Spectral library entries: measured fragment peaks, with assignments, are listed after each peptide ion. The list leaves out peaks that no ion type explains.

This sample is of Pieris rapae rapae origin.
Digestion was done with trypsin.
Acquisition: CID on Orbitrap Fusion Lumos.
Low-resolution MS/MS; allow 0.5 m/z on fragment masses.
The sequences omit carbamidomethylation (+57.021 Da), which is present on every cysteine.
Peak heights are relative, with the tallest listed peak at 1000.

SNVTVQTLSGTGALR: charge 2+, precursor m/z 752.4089
(359.2) 160 "y(3)"; (402.1) 188 "b(4)";
(483.1) 371 "b(5)-H2O"; (501.0) 167 "b(5)";
(517.2) 306 "y(5)"; (574.2) 904 "y(6)";
(575.1) 186 "y(6) M+1"; (612.1) 426 "b(6)-NH3";
(629.1) 186 "b(6)"; (661.3) 1000 "y(7)";
(730.3) 351 "b(7)"; (731.1) 168 "b(7) M+1";
(743.4) 983 "parent-H2O(2+)"; (774.3) 213 "y(8)";
(825.4) 303 "b(8)-H2O"; (843.3) 364 "b(8)";
(858.3) 203 "y(9)-NH3"; (875.4) 615 "y(9)";
(930.4) 269 "b(9)"; (987.4) 179 "b(10)";
(1003.4) 724 "y(10)"; (1004.5) 328 "y(10) M+1";
(1070.4) 170 "b(11)-H2O"; (1203.6) 173 "y(12)";
(1329.6) 183 "b(14)"
Assignment confidence: 99%